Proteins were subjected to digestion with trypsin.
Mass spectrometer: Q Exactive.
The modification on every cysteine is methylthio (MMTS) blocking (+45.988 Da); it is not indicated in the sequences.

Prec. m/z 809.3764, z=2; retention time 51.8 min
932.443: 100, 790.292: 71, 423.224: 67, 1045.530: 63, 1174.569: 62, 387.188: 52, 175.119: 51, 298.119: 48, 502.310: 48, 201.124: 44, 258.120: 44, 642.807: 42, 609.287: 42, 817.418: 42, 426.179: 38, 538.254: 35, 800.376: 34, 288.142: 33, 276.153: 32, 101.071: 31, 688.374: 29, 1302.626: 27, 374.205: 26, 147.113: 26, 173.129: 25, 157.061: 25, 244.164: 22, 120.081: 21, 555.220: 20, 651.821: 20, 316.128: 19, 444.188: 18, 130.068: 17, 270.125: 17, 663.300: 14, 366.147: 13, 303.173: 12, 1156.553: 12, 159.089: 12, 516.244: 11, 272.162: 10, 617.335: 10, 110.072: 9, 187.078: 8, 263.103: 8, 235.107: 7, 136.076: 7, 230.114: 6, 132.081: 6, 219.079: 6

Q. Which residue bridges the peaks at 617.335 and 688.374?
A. Subtraction gives 71.039, which matches the residue mass of alanine (A) (71.037).

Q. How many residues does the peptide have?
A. The peptide has 13 residues.

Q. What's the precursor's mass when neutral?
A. Subtract 1.00728 from the m/z and multiply the result by 2: 1616.738 Da.

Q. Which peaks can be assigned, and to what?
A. y1 +R at 175.119, y4 +KAQ at 502.310, y5 +D at 617.335, y6 +A at 688.374, y7 +E at 817.418, y8 +D at 932.443, y9 +I at 1045.530, y10 +E at 1174.569, y11 +Q at 1302.626, y11(2+) at 651.821, b2 +EW at 316.128, b3 +Q at 444.188, y10-H2O at 1156.553, y11-H2O(2+) at 642.807, b2-H2O at 298.119, b3-H2O at 426.179, b4-H2O at 555.220, parent-H2O(2+) at 800.376, imm Q at 101.071, imm W at 159.089

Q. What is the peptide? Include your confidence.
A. EWQEIDEADKAQR (99%)

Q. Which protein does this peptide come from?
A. 26S proteasome non-ATPase regulatory subunit 2 (PSMD2, A0A8V0YQY8), residues 169 to 181; number of other genes with the same peptide: 1.

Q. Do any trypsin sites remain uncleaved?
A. Cleavage was missed after K10, for a total of 1.

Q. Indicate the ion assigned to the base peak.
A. The signal at m/z 932.443 is annotated y8: the last 8 residues (DEADKAQR), charge 1+.

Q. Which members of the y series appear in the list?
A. y1, y4, y5, y6, y7, y8, y9, y10 and y11.